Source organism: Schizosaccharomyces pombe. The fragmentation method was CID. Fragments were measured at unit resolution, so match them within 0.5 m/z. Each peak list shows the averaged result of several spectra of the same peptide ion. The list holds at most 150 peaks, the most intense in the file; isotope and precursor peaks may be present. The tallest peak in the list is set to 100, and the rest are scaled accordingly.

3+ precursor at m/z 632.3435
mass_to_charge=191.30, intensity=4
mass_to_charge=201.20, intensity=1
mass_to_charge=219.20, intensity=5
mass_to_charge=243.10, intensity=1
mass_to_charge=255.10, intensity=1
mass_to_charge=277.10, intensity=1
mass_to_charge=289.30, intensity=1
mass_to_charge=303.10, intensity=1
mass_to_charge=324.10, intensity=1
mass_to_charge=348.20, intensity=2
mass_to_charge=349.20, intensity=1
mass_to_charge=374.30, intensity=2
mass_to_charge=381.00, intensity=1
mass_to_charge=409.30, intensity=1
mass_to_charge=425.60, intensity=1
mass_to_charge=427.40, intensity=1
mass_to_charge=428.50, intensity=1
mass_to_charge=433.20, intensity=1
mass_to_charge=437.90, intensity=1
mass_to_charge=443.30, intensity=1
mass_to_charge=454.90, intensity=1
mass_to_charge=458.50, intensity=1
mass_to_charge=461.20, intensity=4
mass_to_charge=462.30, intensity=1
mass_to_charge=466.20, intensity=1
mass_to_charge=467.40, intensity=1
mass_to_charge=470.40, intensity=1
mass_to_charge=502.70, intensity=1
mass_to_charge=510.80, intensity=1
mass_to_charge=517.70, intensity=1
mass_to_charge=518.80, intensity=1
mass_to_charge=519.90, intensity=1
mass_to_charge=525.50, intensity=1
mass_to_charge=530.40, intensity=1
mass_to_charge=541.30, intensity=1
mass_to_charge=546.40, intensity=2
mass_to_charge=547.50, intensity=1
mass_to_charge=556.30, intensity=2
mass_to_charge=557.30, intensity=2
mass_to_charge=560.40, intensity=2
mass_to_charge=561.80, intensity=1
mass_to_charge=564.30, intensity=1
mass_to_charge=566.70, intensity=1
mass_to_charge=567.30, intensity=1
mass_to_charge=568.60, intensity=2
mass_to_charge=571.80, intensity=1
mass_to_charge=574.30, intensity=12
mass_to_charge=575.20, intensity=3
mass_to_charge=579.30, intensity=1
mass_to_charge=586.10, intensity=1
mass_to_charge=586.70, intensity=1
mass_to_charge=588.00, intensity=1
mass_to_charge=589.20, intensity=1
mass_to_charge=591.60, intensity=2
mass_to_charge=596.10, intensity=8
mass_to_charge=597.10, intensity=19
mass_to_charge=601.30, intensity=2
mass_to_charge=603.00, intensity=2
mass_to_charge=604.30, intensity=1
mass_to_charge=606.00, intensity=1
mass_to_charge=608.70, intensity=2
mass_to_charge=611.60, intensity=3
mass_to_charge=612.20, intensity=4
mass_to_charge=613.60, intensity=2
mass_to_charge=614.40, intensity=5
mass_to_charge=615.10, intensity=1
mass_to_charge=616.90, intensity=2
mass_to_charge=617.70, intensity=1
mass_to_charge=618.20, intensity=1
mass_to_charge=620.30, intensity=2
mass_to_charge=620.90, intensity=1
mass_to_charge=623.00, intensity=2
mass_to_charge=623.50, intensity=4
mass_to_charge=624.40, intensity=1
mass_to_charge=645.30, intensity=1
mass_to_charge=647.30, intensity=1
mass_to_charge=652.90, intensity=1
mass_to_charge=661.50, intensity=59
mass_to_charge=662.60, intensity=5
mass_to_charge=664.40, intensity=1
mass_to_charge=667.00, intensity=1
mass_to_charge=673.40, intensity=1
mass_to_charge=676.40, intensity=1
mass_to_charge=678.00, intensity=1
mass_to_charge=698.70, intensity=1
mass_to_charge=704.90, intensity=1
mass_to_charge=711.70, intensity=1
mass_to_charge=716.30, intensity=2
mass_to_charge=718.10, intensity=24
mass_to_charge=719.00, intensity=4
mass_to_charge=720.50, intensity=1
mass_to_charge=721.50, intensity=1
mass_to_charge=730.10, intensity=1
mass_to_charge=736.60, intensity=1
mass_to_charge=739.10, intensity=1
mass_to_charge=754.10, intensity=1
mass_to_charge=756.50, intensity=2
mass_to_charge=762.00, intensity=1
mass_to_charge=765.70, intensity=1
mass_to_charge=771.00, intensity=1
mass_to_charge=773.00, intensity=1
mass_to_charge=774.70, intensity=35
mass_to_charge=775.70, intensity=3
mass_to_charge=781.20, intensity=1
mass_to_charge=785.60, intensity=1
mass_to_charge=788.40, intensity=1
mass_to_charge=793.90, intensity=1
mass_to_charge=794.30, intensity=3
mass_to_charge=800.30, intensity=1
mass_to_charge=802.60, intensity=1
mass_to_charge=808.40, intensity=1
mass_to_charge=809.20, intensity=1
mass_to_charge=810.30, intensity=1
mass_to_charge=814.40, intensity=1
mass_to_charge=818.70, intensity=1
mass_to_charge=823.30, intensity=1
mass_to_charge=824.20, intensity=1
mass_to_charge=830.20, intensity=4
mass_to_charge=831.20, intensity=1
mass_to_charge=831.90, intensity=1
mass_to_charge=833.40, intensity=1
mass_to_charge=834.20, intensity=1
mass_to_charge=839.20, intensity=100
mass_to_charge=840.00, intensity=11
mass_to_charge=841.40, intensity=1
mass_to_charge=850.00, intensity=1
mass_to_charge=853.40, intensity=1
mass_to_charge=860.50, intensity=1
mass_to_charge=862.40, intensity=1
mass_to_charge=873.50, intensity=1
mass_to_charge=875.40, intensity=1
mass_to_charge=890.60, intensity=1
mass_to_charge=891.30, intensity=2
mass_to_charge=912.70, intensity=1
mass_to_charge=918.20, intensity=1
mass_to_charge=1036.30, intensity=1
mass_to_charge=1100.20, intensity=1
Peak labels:
- y10++, 568.60
- y12++, 661.50
- y13++, 718.10
- y14++, 774.70
- y15++, 839.20
- b2, 219.20
- b3, 348.20
- b4, 461.20
- b5, 574.30
- y15-H2O++, 830.20
- b5-H2O, 556.30
- b4 iso1, 462.30
- b5 iso1, 575.20
Possible identities:
1. AFELLGEVYAELADVKK	high, 99%
Mods: none; Chemical formula: C88H139N19O27; Calculated monoisotopic mass: 1894.0088 Da; Intensity explained: 59%; Source protein: Probable assembly chaperone of rpl4 (SPBC16D10.01c, Q1MTN8); Position in protein: 41-57; Organism: Schizosaccharomyces pombe; Order not fixed by the main ion series: A1-F2, G6-E7, V8-K17